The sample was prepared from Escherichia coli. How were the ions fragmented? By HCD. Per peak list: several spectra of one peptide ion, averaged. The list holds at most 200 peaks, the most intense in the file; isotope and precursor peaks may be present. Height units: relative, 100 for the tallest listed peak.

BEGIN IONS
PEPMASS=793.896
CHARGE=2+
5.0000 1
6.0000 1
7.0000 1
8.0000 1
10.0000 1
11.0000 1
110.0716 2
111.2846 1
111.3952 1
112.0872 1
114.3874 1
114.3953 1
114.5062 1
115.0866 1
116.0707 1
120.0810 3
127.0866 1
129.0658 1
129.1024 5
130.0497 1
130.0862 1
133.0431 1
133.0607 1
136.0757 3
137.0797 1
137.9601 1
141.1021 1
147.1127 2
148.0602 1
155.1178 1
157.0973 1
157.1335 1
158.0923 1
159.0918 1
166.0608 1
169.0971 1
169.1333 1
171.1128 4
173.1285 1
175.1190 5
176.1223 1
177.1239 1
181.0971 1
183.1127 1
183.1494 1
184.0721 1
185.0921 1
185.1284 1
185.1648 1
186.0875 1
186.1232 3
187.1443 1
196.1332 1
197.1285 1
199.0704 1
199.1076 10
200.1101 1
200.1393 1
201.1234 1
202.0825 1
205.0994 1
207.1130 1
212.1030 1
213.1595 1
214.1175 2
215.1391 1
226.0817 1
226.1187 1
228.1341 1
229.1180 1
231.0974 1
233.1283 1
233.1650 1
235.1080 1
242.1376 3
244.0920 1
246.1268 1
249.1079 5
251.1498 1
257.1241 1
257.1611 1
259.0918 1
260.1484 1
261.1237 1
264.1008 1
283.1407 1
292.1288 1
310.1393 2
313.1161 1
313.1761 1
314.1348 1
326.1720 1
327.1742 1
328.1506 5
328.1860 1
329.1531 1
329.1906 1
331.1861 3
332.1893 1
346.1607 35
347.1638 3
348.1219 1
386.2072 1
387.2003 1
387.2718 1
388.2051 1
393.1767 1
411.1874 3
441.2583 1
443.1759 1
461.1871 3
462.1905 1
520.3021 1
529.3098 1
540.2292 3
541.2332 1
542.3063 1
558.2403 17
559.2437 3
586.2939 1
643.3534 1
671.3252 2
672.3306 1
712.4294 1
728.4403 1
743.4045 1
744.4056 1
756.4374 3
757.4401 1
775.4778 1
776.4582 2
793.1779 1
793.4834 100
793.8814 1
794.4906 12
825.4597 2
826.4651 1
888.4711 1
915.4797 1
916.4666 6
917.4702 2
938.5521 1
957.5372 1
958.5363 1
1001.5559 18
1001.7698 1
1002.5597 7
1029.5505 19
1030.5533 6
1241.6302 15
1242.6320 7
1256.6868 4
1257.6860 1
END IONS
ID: GRLNTTLC(cam)IPDPTE 99%
Monoisotopic mass: 1585.7770 Da | Matched intensity: 50% | Backbone bonds with an ion: 10 of 13 | Protein: tRNA uridine(34) hydroxylase (trhO, P24188) | Position in protein: 337-350 | Protein's organism: Escherichia coli
Annotated peaks: 112.0872 [imm(R-NH3)], 130.0497 [y1-H2O], 133.0431 [imm(C(cam))], 148.0602 [y1], 171.1128 [int PT-CO], 181.0971 [int PT-H2O], 187.1443 [int TL-CO], 197.1285 [int TL-H2O], 199.1076 [int PT], 200.1101 [int PT 13C], 200.1393 [int LN-CO], 215.1391 [int TL], 228.1341 [int LN], 231.0974 [y2-H2O], 249.1079 [y2], 310.1393 [int PDP], 314.1348 [int DPT], 326.1720 [int IPD], 328.1506 [y3-H2O], 329.1531 [y3-H2O 13C], 346.1607 [y3], 347.1638 [y3 13C], 387.2003 [int LC(cam)I], 411.1874 [int PDPT], 441.2583 [b4], 443.1759 [y4-H2O], 461.1871 [y4], 462.1905 [y4 13C], 540.2292 [y5-H2O], 541.2332 [y5-H2O 13C], 542.3063 [b5], 558.2403 [y5], 559.2437 [y5 13C], 643.3534 [b6], 671.3252 [y6], 672.3306 [y6 13C], 728.4403 [a7], 756.4374 [b7], 757.4401 [b7 13C], 888.4711 [a8], 916.4666 [b8], 917.4702 [b8 13C], 1001.5559 [a9], 1002.5597 [a9 13C], 1029.5505 [b9], 1030.5533 [b9 13C], 1241.6302 [b11], 1242.6320 [b11 13C]